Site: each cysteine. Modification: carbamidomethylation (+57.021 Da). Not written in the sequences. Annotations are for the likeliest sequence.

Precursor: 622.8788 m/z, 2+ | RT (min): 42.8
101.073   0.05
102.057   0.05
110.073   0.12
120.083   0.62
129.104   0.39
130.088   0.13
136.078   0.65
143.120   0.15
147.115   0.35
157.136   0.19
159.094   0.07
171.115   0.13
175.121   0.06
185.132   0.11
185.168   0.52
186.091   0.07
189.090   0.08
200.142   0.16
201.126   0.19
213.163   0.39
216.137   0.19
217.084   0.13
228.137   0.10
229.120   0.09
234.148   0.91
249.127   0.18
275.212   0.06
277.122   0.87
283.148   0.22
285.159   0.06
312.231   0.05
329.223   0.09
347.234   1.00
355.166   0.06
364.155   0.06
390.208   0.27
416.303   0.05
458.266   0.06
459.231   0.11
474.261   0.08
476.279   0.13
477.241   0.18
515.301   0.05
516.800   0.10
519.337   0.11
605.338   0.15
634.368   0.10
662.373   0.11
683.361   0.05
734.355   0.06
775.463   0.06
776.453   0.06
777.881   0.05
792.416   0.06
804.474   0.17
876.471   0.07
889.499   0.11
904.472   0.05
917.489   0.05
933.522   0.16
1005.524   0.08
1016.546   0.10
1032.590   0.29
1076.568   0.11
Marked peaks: [(102.057, "immonium E"), (129.104, "y(1)-H2O"), (130.088, "y(1)-NH3"), (147.115, "y(1)"), (185.168, "a(2)"), (213.163, "b(2)"), (275.212, "y(2)"), (312.231, "b(3)"), (516.800, "y(9)²⁺"), (519.337, "y(4)"), (634.368, "y(5)"), (804.474, "y(7)"), (933.522, "y(8)"), (1032.590, "y(9)")]
Peptide call: VIVEGIN(deam)MIKK
Confidence: 0.98
Competing matches: nothing close
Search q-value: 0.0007
Protein's organism: Brochothrix thermosphacta
Neutral mass: 1243.743 Da
Stretches of unproven order: V1-I2, G5-I6, M8-I9

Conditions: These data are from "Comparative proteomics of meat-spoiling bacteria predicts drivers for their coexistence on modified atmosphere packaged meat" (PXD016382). Enzyme: trypsin. Acquired on Q Exactive HF-X with HCD.